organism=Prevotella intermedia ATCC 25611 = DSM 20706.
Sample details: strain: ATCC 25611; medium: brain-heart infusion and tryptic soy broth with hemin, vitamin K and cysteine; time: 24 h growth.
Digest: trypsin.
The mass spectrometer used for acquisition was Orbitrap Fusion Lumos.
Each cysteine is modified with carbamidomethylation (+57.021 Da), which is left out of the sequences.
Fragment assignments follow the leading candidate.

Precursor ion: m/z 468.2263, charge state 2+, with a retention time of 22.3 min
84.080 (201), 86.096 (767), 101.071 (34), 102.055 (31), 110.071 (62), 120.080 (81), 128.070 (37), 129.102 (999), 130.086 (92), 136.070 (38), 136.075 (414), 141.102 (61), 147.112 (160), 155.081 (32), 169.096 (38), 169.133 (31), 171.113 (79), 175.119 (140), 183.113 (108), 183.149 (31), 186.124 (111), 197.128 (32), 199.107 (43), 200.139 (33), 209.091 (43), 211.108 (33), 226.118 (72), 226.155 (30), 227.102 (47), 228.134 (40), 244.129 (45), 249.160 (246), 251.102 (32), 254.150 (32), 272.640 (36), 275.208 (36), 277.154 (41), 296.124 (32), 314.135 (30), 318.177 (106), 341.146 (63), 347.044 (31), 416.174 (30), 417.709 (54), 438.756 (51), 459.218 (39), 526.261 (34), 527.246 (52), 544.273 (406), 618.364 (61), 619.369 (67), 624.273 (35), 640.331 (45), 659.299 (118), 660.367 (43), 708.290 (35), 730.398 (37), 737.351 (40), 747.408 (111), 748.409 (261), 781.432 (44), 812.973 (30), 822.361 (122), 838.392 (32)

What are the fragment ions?
147.112 [y(1)] | 318.177 [y(3)] | 544.273 [y(5)] | 272.640 [y(5)++] | 659.299 [y(6)] | 822.361 [y(7)] | 277.154 [b(2)] | 129.102 [y(1)-H2O] | 130.086 [y(1)-NH3] | 186.124 [y(2)-H2O] | 526.261 [y(5)-H2O] | 527.246 [y(5)-NH3] | 249.160 [a(2)] | 459.218 [precursor-H2O++] | 199.107 [int PE-CO] | 209.091 [int PE-H2O] | 227.102 [int PE] | 341.146 [int PEN] | 84.080 [immonium K-NH3] | 86.096 [immonium L/I] | 102.055 [immonium E] | 136.075 [immonium Y]

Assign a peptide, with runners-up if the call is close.
IYDPENGK
Match probability: 99%
Other contenders: -

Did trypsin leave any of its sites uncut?
No missed cleavages.

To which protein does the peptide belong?
DUF2147 domain-containing protein (CTM58_07290, A0A2M8TVB1), residues 99 to 106 (shared; other genes: 11).

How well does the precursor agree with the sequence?
Using the theoretical m/z of 468.2271, one obtains an error of -1.7 ppm.

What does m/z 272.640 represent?
The peak at m/z 272.640 belongs to y(5)++, i.e. the last 5 residues (PENGK), charge 2+.